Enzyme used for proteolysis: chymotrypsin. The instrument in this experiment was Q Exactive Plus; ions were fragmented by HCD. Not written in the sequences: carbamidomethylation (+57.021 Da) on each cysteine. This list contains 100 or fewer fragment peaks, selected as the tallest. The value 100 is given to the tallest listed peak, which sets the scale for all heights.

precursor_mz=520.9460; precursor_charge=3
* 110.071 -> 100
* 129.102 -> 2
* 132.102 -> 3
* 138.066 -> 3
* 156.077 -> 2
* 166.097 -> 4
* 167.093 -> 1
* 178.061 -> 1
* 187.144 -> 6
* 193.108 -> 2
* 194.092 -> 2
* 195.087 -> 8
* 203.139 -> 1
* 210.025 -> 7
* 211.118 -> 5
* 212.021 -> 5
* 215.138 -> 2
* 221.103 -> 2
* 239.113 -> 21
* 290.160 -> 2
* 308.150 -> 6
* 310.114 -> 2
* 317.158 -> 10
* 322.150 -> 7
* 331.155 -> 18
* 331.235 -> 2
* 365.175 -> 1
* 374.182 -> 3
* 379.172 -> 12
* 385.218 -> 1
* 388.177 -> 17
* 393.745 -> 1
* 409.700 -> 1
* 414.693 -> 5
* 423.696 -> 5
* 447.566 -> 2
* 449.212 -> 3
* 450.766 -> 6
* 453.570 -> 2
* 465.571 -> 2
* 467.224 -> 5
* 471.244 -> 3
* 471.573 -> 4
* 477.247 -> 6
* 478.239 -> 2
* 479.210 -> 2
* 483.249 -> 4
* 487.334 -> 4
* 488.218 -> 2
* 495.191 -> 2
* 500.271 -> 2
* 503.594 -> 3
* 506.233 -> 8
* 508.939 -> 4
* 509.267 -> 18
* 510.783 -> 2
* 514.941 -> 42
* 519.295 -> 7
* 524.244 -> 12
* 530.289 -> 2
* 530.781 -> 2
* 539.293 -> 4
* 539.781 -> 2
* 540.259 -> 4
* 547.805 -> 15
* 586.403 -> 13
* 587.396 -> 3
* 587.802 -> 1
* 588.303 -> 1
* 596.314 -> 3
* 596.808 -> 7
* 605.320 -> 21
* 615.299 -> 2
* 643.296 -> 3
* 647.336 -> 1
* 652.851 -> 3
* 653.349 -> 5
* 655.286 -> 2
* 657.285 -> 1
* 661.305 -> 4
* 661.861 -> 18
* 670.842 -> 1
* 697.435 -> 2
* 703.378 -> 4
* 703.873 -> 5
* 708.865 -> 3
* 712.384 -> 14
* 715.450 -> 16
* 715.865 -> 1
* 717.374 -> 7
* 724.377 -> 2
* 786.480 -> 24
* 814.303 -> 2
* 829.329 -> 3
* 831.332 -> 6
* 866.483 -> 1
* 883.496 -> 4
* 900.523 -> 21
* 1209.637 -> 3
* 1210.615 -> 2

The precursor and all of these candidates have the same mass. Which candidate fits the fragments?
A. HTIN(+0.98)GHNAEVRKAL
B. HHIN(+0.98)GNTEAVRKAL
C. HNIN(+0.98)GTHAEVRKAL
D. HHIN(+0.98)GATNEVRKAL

A = HTIN(+0.98)GHNAEVRKAL.

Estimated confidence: 0.99
Explained peaks: 110.071 -> imm H; 132.102 -> y(1); 167.093 -> internal GH-28; 187.144 -> internal TI-28; 195.087 -> internal GH; 203.139 -> y(2); 211.118 -> a(2); 215.138 -> internal TI; 221.103 -> b(2)-18; 239.113 -> b(2); 310.114 -> internal N(+0.98)GH; 322.150 -> b(6)-18^2; 331.155 -> b(6)^2; 331.235 -> y(3); 379.172 -> b(7)-18^2; 385.218 -> internal EVR; 388.177 -> b(7)^2; 393.745 -> y(7)^2; 414.693 -> b(8)-18^2; 423.696 -> b(8)^2; 449.212 -> b(4)-18; 450.766 -> y(8)^2; 467.224 -> b(4); 479.210 -> b(9)-18^2; 487.334 -> y(4); 488.218 -> b(9)^2; 506.233 -> b(5)-18; 510.783 -> y(9)-17^2; 514.941 -> p-18^3; 519.295 -> y(9)^2; 524.244 -> b(5); 539.293 -> y(10)-17^2; 547.805 -> y(10)^2; 586.403 -> y(5); 596.314 -> y(11)-18^2; 596.808 -> y(11)-17^2; 605.320 -> y(11)^2; 643.296 -> b(6)-18; 652.851 -> y(12)-18^2; 653.349 -> y(12)-17^2; 661.305 -> b(6); 661.861 -> y(12)^2; 670.842 -> b(12)-18^2; 697.435 -> y(6)-18; 703.378 -> y(13)-18^2; 703.873 -> y(13)-17^2; 712.384 -> y(13)^2; 715.450 -> y(6); 786.480 -> y(7); 883.496 -> y(8)-17; 900.523 -> y(8); 1209.637 -> y(11)